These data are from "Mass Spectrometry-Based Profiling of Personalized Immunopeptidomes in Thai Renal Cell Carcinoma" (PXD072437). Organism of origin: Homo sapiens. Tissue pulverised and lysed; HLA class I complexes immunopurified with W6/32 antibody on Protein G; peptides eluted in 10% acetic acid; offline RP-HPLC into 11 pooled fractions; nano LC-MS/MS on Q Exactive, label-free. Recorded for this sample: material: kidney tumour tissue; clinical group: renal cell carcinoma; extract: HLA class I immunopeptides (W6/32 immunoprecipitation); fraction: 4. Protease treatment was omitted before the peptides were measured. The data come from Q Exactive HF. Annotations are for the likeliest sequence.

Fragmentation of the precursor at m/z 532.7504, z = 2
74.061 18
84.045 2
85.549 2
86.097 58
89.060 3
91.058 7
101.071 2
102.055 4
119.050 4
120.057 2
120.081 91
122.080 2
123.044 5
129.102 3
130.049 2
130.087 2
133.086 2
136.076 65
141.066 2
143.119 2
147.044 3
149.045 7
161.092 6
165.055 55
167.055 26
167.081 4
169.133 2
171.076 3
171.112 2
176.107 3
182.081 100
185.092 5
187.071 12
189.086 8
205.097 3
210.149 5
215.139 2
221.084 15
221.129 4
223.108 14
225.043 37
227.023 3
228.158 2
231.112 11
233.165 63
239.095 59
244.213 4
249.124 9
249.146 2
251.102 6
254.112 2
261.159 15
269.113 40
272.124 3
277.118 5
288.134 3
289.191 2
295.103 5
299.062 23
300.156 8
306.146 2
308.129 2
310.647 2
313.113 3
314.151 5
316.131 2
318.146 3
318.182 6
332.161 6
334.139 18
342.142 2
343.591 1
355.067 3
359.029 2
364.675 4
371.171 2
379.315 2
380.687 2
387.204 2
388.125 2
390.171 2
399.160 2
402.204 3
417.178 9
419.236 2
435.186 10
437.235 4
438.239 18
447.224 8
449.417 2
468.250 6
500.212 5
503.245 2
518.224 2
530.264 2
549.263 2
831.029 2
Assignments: 74.06 -> immonium T, 84.05 -> immonium E-H2O, 86.10 -> immonium L/I, 102.06 -> immonium E, 120.08 -> immonium F, 136.08 -> immonium Y, 143.12 -> int(IG-CO), 161.09 -> int(TS-CO), 171.08 -> int(TS-H2O), 171.11 -> int(IG), 182.08 -> y1+, 187.07 -> int(GE), 189.09 -> int(TS), 221.13 -> int(FT-CO), 231.11 -> int(FT-H2O), 233.17 -> a2+, 249.12 -> int(FT), 251.10 -> y2-H2O+, 261.16 -> b2+, 269.11 -> y2+, 277.12 -> int(EF), 300.16 -> int(IGE), 316.13 -> int(GEF-H2O), 318.18 -> b3+, 334.14 -> int(GEF), 435.19 -> int(GEFT), 447.22 -> b4+
What it could be:
* FIGEFTTSY (95%)
Mods: none; Mass error: +0.0 ppm; Share of listed intensity explained: 57%; Bond coverage: 5 of 8; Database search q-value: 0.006; Order not fixed by the main ion series: F1-I2, F5-T7